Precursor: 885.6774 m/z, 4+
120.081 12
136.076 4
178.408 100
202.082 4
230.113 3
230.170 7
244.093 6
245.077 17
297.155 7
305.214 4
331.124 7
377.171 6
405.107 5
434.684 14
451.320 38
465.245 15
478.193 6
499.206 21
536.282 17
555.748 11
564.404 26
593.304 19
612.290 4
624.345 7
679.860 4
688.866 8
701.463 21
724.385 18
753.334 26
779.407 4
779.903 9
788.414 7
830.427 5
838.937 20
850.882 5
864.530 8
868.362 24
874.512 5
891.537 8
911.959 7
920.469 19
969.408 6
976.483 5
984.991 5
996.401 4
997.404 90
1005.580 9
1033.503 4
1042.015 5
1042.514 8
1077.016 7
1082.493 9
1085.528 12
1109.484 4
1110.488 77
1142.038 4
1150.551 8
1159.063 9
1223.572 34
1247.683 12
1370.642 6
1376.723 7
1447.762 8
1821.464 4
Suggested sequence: [TMTpro]-C[Carbamidomethyl]AGC[Carbamidomethyl]DELIFSNEYTQAENQNW[Trp->Kynurenin]HLK[TMTpro]
Confidence in the match: 90%
Calculated monoisotopic mass: 3538.6742 Da; Precursor mass error: +1.8 ppm; Bonds covered: 22 of 23; Species: Homo sapiens; Precursor neutral mass: 3538.680 Da; Residues the ladder does not order: N18-Q19
Peak labels: y1 = 451.320, y2 = 564.404, y3 = 701.463, y4 = 891.537, y5 = 1005.580, y7 = 1247.683, y7^2 = 624.345, y8 = 1376.723, y8^2 = 688.866, y9 = 1447.762, y9^2 = 724.385, y10^2 = 788.414, y11^2 = 838.937, y12^2 = 920.469, y13^2 = 984.991, y14^2 = 1042.015, y15^2 = 1085.528, y16^2 = 1159.063, b1 = 465.245, b2 = 536.282, b3 = 593.304, b4 = 753.334, b5 = 868.362, b6 = 997.404, b7 = 1110.488, b8 = 1223.572, b9 = 1370.642, y4-NH3 = 874.512, y8-H2O^2 = 679.860, y10-H2O^2 = 779.407, y10-NH3^2 = 779.903, y11-NH3^2 = 830.427, y12-NH3^2 = 911.959, y13-NH3^2 = 976.483, y14-NH3^2 = 1033.503, y15-NH3^2 = 1077.016, y16-NH3^2 = 1150.551, a6 = 969.408, a7 = 1082.493, internal SN = 202.082, internal TQ = 230.113, internal NE = 244.093, internal DE = 245.077, internal SNE = 331.124, internal C[Carbamidomethyl]DE = 405.107, internal FSNE = 478.193, immonium F = 120.081, immonium Y = 136.076, intact tag = 305.214, y14^2 M+1 = 1042.514

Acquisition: Biological source: Homo sapiens. The sample: strain: HCT116; material: cell lysate; extract: soluble fraction after 48-58 °C heat gradient; multiplexed treatments: water control, O-acetyl-ADP-ribose, ADP-ribose, nicotinamide, NAD, AMP (1 mM each). Digestion was done with trypsin. MS2 spectra: HCD, acquired on Orbitrap Fusion Lumos.